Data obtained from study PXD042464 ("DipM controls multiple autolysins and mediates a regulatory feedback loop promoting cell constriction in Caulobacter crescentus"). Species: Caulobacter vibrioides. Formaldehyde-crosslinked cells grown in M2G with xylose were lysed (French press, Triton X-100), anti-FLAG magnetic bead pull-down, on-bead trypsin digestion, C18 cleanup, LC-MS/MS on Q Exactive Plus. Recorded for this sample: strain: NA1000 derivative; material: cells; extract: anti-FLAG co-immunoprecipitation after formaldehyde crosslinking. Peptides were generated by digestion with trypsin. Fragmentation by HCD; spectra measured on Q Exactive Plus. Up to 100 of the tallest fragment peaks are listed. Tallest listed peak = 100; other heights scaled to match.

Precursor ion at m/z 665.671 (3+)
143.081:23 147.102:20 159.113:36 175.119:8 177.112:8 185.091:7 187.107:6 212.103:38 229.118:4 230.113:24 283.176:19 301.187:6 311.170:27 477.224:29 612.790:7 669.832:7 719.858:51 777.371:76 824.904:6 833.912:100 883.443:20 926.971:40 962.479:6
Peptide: AASVIDTLTFLRDDAAC[Carbamidomethyl]R (near certain, 99%)
Elemental formula: C84H139N25O29S | Backbone bonds with an ion: 9 of 17 | Protein match: NADH-quinone oxidoreductase subunit C (nuoC, Q9A6X2) | Residues: 35-52
Identified fragments: 175.119 (y1) | 477.224 (y4) | 612.790 (y10²⁺) | 719.858 (y12²⁺) | 777.371 (y13²⁺) | 833.912 (y14²⁺) | 883.443 (y15²⁺) | 926.971 (y16²⁺) | 962.479 (y17²⁺) | 143.081 (b2) | 230.113 (b3) | 824.904 (y14-H2O²⁺) | 212.103 (b3-H2O) | 311.170 (b4-H2O) | 159.113 (SV-CO internal) | 187.107 (SV internal) | 229.118 (ID internal)